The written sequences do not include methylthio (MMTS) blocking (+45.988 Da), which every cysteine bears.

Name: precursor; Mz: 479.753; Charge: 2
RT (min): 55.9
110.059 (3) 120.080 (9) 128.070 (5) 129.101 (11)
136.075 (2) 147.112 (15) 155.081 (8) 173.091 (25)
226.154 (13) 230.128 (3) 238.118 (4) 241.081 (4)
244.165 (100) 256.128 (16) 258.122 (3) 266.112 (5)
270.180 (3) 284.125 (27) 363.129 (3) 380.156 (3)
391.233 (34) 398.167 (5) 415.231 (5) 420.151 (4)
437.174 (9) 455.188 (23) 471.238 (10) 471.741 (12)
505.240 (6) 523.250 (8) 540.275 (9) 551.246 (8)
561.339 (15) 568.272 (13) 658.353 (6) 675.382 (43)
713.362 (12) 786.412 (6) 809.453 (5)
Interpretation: (+26)-EQNGIFPK, highly likely
Modified residues: an acetaldehyde adduct on the N-terminus
Calculated monoisotopic mass: 957.4920 Da
Cleavages seen: 6 of 7
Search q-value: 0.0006
Labelled peaks:
110.059 (3) [none] 120.080 (9) [imm. F] 128.070 (5) [a1] 129.101 (11) [y1-H2O]
136.075 (2) [none] 147.112 (15) [y1] 155.081 (8) [none] 173.091 (25) [none]
226.154 (13) [y2-H2O] 230.128 (3) [none] 238.118 (4) [none] 241.081 (4) [none]
244.165 (100) [y2] 256.128 (16) [a2] 258.122 (3) [none] 266.112 (5) [b2-H2O]
270.180 (3) [none] 284.125 (27) [b2] 363.129 (3) [none] 380.156 (3) [b3-H2O]
391.233 (34) [y3] 398.167 (5) [b3] 415.231 (5) [internal GIFP] 420.151 (4) [none]
437.174 (9) [b4-H2O] 455.188 (23) [b4] 471.238 (10) [precursor-NH3++] 471.741 (12) [none]
505.240 (6) [none] 523.250 (8) [none] 540.275 (9) [a5] 551.246 (8) [b5-NH3]
561.339 (15) [y5] 568.272 (13) [b5] 658.353 (6) [y6-NH3] 675.382 (43) [y6]
713.362 (12) [none] 786.412 (6) [y7-NH3] 809.453 (5) [none]

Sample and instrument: Sample from Paramecium triaurelia. Recorded for this sample: strain: 51; material: whole cells; time: about 1.5 h before onset of autogamy; extract: anti-FLAG immunoprecipitation. The peptides come from proteins digested with trypsin. The mass spectrometer used for acquisition was LTQ Orbitrap Elite.